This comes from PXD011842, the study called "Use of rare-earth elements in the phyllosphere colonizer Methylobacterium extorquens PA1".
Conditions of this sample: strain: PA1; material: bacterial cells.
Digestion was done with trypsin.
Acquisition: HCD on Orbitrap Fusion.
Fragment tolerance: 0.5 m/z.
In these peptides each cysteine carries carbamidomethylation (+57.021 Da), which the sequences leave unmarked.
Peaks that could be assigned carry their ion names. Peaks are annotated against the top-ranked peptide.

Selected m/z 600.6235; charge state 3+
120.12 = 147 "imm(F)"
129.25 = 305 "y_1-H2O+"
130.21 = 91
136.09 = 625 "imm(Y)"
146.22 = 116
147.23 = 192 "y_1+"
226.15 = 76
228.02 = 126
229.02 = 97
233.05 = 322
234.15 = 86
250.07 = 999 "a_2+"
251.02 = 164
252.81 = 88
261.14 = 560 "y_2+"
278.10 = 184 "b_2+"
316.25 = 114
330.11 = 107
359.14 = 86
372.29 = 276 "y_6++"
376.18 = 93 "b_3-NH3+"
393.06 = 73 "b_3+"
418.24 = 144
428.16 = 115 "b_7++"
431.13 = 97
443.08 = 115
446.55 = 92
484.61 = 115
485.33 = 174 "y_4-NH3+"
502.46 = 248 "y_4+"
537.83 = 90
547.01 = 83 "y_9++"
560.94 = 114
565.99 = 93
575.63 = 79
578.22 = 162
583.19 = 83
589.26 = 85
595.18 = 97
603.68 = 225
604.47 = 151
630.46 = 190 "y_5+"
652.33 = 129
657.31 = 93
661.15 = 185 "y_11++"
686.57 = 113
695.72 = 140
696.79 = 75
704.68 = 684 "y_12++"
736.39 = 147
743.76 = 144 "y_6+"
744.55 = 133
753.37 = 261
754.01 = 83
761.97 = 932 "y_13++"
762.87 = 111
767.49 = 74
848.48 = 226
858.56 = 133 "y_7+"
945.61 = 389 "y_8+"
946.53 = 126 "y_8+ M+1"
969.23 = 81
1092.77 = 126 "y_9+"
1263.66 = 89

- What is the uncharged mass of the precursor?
  Evaluating 3 × (m/z − 1.00728) gives 1798.849 Da.

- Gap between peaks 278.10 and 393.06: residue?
  That is a gap of 114.96, so it matches aspartate (D) (residue mass 115.03).

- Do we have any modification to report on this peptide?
  Negative.

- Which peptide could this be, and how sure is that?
  NYDSNNFSDLKQINK 0.99

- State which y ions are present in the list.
  y1, y2, y4, y5, y6, y7, y8, y9, y11, y12 and y13.